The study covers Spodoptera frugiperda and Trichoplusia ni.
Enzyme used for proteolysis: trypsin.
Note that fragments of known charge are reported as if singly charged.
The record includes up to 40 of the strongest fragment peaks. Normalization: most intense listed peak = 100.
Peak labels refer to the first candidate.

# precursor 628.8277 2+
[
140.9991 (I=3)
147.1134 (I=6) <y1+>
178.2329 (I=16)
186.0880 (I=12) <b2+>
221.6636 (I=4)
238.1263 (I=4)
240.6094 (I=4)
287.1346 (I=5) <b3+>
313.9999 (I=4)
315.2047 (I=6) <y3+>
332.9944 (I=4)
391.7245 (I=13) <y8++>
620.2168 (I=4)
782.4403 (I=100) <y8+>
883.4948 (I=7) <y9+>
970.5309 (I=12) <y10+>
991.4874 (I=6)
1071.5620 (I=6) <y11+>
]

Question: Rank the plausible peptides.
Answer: ANTSTPPATTPAK (very high, 99%)

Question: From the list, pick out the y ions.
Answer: y1, y3, y8, y9, y10 and y11.

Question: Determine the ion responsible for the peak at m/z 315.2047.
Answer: The peak at m/z 315.2047 is y3+: the last 3 residues (PAK), charge 1+.